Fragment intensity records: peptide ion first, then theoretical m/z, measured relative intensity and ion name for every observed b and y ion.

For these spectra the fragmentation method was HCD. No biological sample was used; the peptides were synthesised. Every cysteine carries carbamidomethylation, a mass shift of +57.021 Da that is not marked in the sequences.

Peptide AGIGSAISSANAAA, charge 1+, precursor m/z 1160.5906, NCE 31
[457.24,100] [b6], [929.47,67] [b11], [570.32,46] [b7], [386.20,26] [b5], [657.36,23] [b8], [1000.51,20] [b12], [299.17,13] [b4], [704.36,12] [y8],
[1071.54,11] [b13], [744.39,8] [b9], [242.15,7] [b3], [591.27,7] [y7]

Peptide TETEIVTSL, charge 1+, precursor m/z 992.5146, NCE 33
[231.10,100] [b2], [461.19,81] [b4], [332.15,31] [b3], [574.27,24] [b5], [219.13,8] [y2], [320.18,5] [y3], [673.34,4] [b6], [419.25,1] [y4],
[774.39,1] [b7]

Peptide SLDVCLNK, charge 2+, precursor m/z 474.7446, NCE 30
[748.37,100] [y6], [201.12,26] [b2], [534.27,25] [y4], [633.34,21] [y5], [261.16,17] [y2], [316.15,15] [b3], [374.24,9] [y3], [147.11,4] [y1],
[861.45,3] [y7], [431.23,1] [y7++]

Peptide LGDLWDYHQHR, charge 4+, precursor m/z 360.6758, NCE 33
[440.24,100] [y3], [289.15,94] [y4++], [286.14,87] [b3], [175.12,83] [y1], [577.30,55] [y4], [312.18,51] [y2], [428.20,38] [y6++], [370.68,34] [y5++],
[171.11,23] [b2], [855.39,17] [y6], [740.36,15] [y5], [521.24,13] [y7++], [247.46,1] [y5+++]

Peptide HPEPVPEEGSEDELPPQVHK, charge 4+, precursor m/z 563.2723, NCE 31
[705.40,100] [y6], [560.28,66] [b5], [235.12,27] [b2], [353.21,25] [y6++], [364.16,18] [b3], [608.35,17] [y5], [461.21,16] [b4], [845.90,8] [y15++],
[284.17,7] [y2], [786.38,7] [b7], [147.11,6] [y1], [818.49,6] [y7], [564.27,3] [y15+++], [668.33,3] [y12++], [732.85,3] [y13++], [1062.56,3] [y9],
[304.68,2] [y5++], [383.24,2] [y3], [511.30,2] [y4], [915.42,2] [b8], [947.53,2] [y8], [530.24,1] [b10++], [531.78,1] [y9++], [596.30,1] [y10++],
[797.37,1] [y14++], [1191.60,1] [y10]

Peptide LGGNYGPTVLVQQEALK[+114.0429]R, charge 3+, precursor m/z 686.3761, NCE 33
[986.54,100] [y7], [858.48,99] [y6], [730.42,77] [y5], [601.38,66] [y4], [1085.61,57] [y8], [1198.69,40] [y9], [530.34,29] [y3], [175.12,25] [y1],
[417.26,23] [y2], [171.11,17] [b2], [972.51,17] [b10], [228.13,14] [b3], [748.43,11] [y12++], [342.18,9] [b4], [1297.76,9] [y10], [505.24,8] [b5],
[562.26,7] [b6], [760.36,6] [b8], [776.94,5] [y13++], [1071.58,5] [b11], [1495.86,4] [y12], [1552.88,4] [y13], [543.31,3] [y8++], [1398.81,3] [y11]

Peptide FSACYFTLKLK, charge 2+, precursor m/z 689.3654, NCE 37
[749.49,100] [y6], [235.11,89] [b2], [388.29,89] [y3], [260.20,74] [y2], [602.42,74] [y5], [912.56,72] [y7], [147.11,62] [y1], [501.38,51] [y4],
[1072.59,40] [y8], [1143.62,30] [y9], [536.80,28] [y8++], [1230.66,21] [y10], [306.14,15] [b3], [466.18,9] [b4], [572.32,9] [y9++], [615.83,6] [y10++],
[629.24,6] [b5], [375.25,4] [y6++], [456.78,2] [y7++]

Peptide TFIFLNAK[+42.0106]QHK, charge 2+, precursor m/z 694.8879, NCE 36
[249.12,100] [b2], [1027.57,47] [y8], [880.50,39] [y7], [767.42,38] [y6], [362.21,27] [b3], [284.17,23] [y2], [653.37,18] [y5], [1140.65,17] [y9],
[582.34,14] [y4], [412.23,9] [y3], [147.11,5] [y1], [440.75,5] [y7++], [384.21,4] [y6++], [509.28,4] [b4], [514.29,4] [y8++], [570.83,2] [y9++]

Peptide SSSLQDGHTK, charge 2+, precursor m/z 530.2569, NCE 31
[685.33,100] [y6], [885.44,71] [y8], [557.27,62] [y5], [443.22,48] [y8++], [798.41,48] [y7], [175.07,39] [b2], [442.24,30] [y4], [486.74,27] [y9++],
[248.16,21] [y2], [262.10,21] [b3], [399.71,16] [y7++], [147.11,15] [y1], [343.17,7] [y6++], [385.22,7] [y3], [812.35,7] [b8], [375.19,6] [b4],
[503.25,6] [b5], [972.47,6] [y9], [913.40,3] [b9], [279.14,2] [y5++]